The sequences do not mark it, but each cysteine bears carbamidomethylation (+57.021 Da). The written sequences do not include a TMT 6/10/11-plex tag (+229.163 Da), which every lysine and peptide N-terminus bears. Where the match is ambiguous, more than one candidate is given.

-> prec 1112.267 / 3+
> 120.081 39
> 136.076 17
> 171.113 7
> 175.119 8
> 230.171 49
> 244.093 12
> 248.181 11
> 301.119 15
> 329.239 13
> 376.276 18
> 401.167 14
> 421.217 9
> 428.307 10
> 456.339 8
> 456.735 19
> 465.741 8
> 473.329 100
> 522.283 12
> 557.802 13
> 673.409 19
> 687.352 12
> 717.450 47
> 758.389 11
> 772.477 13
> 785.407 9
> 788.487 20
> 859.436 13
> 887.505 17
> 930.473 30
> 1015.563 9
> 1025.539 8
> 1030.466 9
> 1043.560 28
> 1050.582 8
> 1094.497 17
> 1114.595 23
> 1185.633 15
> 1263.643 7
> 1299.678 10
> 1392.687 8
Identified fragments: 120.08 is F immonium | 171.11 is internal GI | 230.17 is intact tag | 244.09 is internal EN | 376.28 is y1 | 473.33 is y2 | 687.35 is b4 | 717.45 is y4 | 758.39 is b5 | 788.49 is y5 | 859.44 is b6 | 930.47 is b7 | 1015.56 is a8 | 1025.54 is b8-H2O | 1043.56 is b8 | 1050.58 is y7 | 1114.60 is b9 | 1185.63 is b10 | 1299.68 is b12
Best candidate: AEQEATALAAGGVNGIIVENFFDAPFPK (prob. 90%)
Mods: only the fixed ones
Monoisotopic mass: 3333.7651 Da
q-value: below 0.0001
Precursor neutral mass: 3333.779 Da

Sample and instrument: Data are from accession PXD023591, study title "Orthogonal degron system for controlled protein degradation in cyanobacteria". Sample species: Synechococcus elongatus PCC 7942 = FACHB-805. The sample: strain: PCC 7942; method: TMT labelling, nanoLC-MS/MS Q Exactive HF-X, HCD DDA; mixed conditions: uninduced, 2 h induced, 4 h induced degron system (3 replicates each). Protease for the digest: trypsin.